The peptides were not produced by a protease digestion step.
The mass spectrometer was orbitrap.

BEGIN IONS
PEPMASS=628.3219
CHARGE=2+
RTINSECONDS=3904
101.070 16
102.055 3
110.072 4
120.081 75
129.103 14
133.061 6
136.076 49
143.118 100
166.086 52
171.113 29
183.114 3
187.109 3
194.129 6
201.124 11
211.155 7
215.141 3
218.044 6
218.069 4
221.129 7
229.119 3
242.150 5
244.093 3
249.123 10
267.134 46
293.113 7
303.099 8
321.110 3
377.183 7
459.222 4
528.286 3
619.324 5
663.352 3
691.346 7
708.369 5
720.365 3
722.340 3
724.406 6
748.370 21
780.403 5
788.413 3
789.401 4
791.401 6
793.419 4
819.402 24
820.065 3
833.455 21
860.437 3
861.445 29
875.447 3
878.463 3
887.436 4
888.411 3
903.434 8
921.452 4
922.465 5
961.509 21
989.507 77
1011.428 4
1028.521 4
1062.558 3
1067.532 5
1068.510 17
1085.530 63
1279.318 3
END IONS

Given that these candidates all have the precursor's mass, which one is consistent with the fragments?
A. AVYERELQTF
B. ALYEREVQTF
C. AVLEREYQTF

A - AVYERELQTF.

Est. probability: 0.99
Labelled peaks:
y1 166.086
y2 267.134
y6 793.419
y7 922.465
y8 1085.530
b2 171.113
b5 619.324
b6 748.370
b7 861.445
b8 989.507
y2-H2O 249.123
y3-H2O 377.183
y8-NH3 1068.510
a2 143.118
a6 720.365
a7 833.455
a8 961.509
internal LQ 242.150
internal YE 293.113
imm Q 101.070
imm E 102.055
imm F 120.081
imm Y 136.076